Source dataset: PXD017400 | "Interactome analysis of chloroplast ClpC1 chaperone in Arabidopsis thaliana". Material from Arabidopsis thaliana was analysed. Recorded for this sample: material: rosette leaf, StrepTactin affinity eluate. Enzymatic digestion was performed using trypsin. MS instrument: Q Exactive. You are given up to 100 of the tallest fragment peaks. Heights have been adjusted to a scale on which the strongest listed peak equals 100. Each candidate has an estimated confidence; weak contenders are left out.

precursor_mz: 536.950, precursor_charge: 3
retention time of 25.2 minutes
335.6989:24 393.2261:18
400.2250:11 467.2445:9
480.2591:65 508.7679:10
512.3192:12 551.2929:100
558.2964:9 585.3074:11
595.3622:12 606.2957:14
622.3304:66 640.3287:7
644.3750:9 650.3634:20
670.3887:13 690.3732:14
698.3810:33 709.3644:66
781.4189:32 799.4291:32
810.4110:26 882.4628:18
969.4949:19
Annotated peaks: 393.23 = y3, 480.26 = y4, 551.29 = y5, 622.33 = y6, 709.36 = y7, 810.41 = y8, 585.31 = b5, 698.38 = b6, 799.43 = b7, 400.23 = b7^2, 781.42 = b7-H2O, 882.46 = b8-H2O, 969.49 = b9-H2O, 670.39 = a6, 512.32 = int LREL
Top hit: ADLRELTTSAASFAR - very high, 99%
PTMs: none; Matched intensity: 80%; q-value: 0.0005; Stretches of unproven order: A1-E5, F13-R15